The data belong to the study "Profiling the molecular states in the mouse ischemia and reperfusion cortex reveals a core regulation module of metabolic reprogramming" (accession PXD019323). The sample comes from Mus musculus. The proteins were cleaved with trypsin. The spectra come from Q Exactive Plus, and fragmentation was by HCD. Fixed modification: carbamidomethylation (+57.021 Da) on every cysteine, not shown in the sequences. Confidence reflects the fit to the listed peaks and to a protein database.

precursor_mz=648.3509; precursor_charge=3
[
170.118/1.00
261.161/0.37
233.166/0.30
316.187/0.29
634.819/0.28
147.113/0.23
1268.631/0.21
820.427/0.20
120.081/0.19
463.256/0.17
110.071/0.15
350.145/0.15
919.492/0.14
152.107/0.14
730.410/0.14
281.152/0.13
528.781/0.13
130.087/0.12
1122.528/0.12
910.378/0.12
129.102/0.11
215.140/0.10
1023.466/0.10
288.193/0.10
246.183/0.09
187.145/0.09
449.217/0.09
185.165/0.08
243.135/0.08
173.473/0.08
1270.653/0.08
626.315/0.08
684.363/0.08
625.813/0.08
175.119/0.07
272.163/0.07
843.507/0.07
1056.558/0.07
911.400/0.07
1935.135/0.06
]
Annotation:
m/z 147.113: y1 +K
m/z 246.183: y2 +V
m/z 820.427: y7
m/z 919.492: y8 +V
m/z 1056.558: y9 +H
m/z 528.781: y9²⁺
m/z 1268.631: y11 +PD
m/z 634.819: y11²⁺
m/z 684.363: y12²⁺ +V
m/z 316.187: b2 +TK[hydroxyisobutyryl]
m/z 463.256: b3 +F
m/z 129.102: y1-H2O
m/z 130.087: y1-NH3
m/z 625.813: y11-H2O²⁺
m/z 626.315: y11-NH3²⁺
m/z 288.193: a2
m/z 215.140: internal EL-CO
m/z 233.166: internal FL-CO
m/z 243.135: internal EL
m/z 261.161: internal FL
m/z 350.145: internal PDH
m/z 449.217: internal VPDH
m/z 110.071: immonium H
m/z 120.081: immonium F
Sequence: TK[hydroxyisobutyryl]FLVPDHVNMSELVK - fairly high, 90%
Monoisotopic mass: 1942.0234 Da
Precursor mass error: +3.8 ppm
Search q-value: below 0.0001